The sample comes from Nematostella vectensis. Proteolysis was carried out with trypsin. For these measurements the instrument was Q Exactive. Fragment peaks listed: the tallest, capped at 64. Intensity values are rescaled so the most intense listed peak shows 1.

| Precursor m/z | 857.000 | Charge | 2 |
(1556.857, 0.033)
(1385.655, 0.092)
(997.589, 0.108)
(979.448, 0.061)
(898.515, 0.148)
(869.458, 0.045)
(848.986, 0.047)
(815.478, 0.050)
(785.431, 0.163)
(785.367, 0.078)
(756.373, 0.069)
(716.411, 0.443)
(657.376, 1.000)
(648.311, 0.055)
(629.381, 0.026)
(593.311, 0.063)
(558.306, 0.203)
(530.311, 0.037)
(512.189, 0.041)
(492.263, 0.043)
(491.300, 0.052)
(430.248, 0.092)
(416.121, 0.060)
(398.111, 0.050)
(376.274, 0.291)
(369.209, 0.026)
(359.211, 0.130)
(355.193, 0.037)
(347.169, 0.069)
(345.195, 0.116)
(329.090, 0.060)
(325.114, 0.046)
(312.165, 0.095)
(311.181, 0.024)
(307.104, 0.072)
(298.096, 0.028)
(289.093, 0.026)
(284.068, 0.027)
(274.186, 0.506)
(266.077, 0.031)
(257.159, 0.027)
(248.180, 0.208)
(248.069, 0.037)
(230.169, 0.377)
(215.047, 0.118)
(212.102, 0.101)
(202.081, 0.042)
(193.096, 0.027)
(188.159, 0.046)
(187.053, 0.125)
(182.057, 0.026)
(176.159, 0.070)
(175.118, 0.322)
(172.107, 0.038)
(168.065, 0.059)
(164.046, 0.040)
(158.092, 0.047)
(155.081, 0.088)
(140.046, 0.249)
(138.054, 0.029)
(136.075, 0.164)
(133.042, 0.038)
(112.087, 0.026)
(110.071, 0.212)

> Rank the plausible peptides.
1. (+229.16)-EAQVQLVPQDK(+229.16): almost certain

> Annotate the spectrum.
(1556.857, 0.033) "none"
(1385.655, 0.092) "none"
(997.589, 0.108) "b7"
(979.448, 0.061) "none"
(898.515, 0.148) "b6"
(869.458, 0.045) "none"
(848.986, 0.047) "none"
(815.478, 0.050) "y5"
(785.431, 0.163) "b5"
(785.367, 0.078) "none"
(756.373, 0.069) "none"
(716.411, 0.443) "y4"
(657.376, 1.000) "b4"
(648.311, 0.055) "none"
(629.381, 0.026) "a4"
(593.311, 0.063) "none"
(558.306, 0.203) "b3"
(530.311, 0.037) "a3"
(512.189, 0.041) "none"
(492.263, 0.043) "none"
(491.300, 0.052) "y2"
(430.248, 0.092) "b2"
(416.121, 0.060) "none"
(398.111, 0.050) "none"
(376.274, 0.291) "y1"
(369.209, 0.026) "none"
(359.211, 0.130) "b1"
(355.193, 0.037) "none"
(347.169, 0.069) "none"
(345.195, 0.116) "none"
(329.090, 0.060) "none"
(325.114, 0.046) "none"
(312.165, 0.095) "none"
(311.181, 0.024) "none"
(307.104, 0.072) "none"
(298.096, 0.028) "none"
(289.093, 0.026) "none"
(284.068, 0.027) "none"
(274.186, 0.506) "none"
(266.077, 0.031) "none"
(257.159, 0.027) "none"
(248.180, 0.208) "none"
(248.069, 0.037) "none"
(230.169, 0.377) "intact tag"
(215.047, 0.118) "none"
(212.102, 0.101) "none"
(202.081, 0.042) "none"
(193.096, 0.027) "none"
(188.159, 0.046) "none"
(187.053, 0.125) "none"
(182.057, 0.026) "none"
(176.159, 0.070) "none"
(175.118, 0.322) "none"
(172.107, 0.038) "none"
(168.065, 0.059) "none"
(164.046, 0.040) "none"
(158.092, 0.047) "none"
(155.081, 0.088) "none"
(140.046, 0.249) "none"
(138.054, 0.029) "none"
(136.075, 0.164) "none"
(133.042, 0.038) "none"
(112.087, 0.026) "none"
(110.071, 0.212) "none"

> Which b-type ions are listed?
b1, b2, b3, b4, b5, b6 and b7.

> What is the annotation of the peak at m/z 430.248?
The ion at m/z 430.248 is b2, corresponding to the first 2 residues (EA), charge 1+.

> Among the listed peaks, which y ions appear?
y1, y2, y4 and y5.

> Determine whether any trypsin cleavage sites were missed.
No.